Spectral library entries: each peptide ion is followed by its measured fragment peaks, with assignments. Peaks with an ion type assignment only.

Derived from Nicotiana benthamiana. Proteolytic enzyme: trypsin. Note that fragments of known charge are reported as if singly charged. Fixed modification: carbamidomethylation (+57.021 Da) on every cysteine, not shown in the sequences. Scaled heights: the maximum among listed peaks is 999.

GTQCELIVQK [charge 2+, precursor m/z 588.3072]
• 101.071(722) <imm Q>
• 129.102(404) <y1-H2O>
• 130.086(202) <y1-NH3>
• 131.081(263) <a2>
• 141.066(460) <b2-H2O>
• 147.113(560) <y1>
• 159.076(436) <b2>
• 257.160(206) <y2-H2O>
• 258.145(390) <y2-NH3>
• 269.124(317) <b3-H2O>
• 275.171(435) <y2>
• 374.239(778) <y3>
• 403.164(191) <int. CEL>
• 436.235(123) <y7-H2O 2+>
• 487.324(370) <y4>
• 600.407(351) <y5>
• 729.449(439) <y6>
• 784.368(141) <b7-H2O>
• 889.480(999) <y7>
• 999.528(654) <y8-H2O>
• 1000.514(272) <y8-NH3>
• 1017.539(340) <y8>
Confidence: high, 99%

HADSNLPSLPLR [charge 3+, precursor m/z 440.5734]
• 110.071(188) <imm H>
• 175.119(282) <y1>
• 209.103(104) <b2>
• 288.203(130) <y2>
• 341.716(267) <y6 2+>
• 368.228(81) <y3-NH3>
• 385.255(263) <y3>
• 411.163(92) <b4>
• 497.210(68) <a5>
• 498.339(101) <y4>
• 507.193(241) <b5-H2O>
• 525.205(641) <b5>
• 547.300(83) <y10-H2O 2+>
• 585.371(410) <y5>
• 610.298(80) <a6>
• 638.288(204) <b6>
• 664.408(166) <y6-H2O>
• 682.424(999) <y6>
Confidence: high, 99%

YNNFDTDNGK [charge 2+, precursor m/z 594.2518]
• 120.081(52) <imm F>
• 129.102(54) <y1-H2O>
• 130.086(15) <y1-NH3>
• 136.076(999) <imm Y>
• 147.113(32) <y1>
• 186.123(13) <y2-H2O>
• 204.134(64) <y2>
• 229.093(43) <int. NN>
• 234.124(37) <int. NF-CO>
• 250.118(51) <a2>
• 261.087(135) <b2-NH3>
• 262.118(29) <int. NF>
• 278.113(286) <b2>
• 301.151(32) <y3-NH3>
• 318.177(101) <y3>
• 375.131(47) <b3-NH3>
• 376.162(15) <int. NNF>
• 392.156(45) <b3>
• 416.179(18) <y4-NH3>
• 433.204(79) <y4>
• 504.207(13) <y9-NH3 2+>
• 516.243(13) <y5-H2O>
• 517.226(16) <y5-NH3>
• 534.251(200) <y5>
• 631.266(37) <y6-H2O>
• 632.254(34) <y6-NH3>
• 649.278(306) <y6>
• 779.323(23) <y7-NH3>
• 796.346(233) <y7>
• 892.379(15) <y8-H2O>
• 893.364(118) <y8-NH3>
• 910.388(347) <y8>
• 1007.408(96) <y9-NH3>
• 1024.432(162) <y9>
Confidence: high, 99%